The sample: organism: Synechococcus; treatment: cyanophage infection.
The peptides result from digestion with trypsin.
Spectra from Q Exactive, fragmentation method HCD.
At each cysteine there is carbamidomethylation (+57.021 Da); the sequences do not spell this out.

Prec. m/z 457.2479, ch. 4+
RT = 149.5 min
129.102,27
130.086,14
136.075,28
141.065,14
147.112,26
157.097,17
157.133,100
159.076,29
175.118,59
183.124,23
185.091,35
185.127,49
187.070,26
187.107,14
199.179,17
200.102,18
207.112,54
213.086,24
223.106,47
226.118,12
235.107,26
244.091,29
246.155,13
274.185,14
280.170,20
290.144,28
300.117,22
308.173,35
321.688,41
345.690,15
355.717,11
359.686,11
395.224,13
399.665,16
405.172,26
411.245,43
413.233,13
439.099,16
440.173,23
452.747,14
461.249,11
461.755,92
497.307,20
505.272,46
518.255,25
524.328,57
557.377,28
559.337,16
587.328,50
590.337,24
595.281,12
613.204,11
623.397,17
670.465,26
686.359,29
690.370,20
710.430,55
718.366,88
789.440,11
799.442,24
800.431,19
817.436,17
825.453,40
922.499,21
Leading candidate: LGRPYMVSPDSVLHVR
Certainty: almost certain, 99%
Chemical formula: C81H132N24O22S
Calculated monoisotopic mass: 1824.9669 Da
Mass error: -2.4 ppm
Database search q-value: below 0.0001
Stretches of unproven order: L1-Y5
Fragment ions: y1 at 175.118, y2 at 274.185, y3 at 411.245, y4 at 524.328, y5 at 623.397, y6 at 710.430, y6^2+ at 355.717, y7 at 825.453, y7^2+ at 413.233, y8 at 922.499, y8^2+ at 461.755, y8^3+ at 308.173, y9^2+ at 505.272, b5 at 587.328, b6 at 718.366, b6^2+ at 359.686, b7 at 817.436, a6 at 690.370, a7 at 789.440, parent-H2O^4+ at 452.747, int(SP-CO) at 157.097, int(SP) at 185.091, int(VS) at 187.107, int(PD) at 213.086, int(SPD) at 300.117, imm Y at 136.075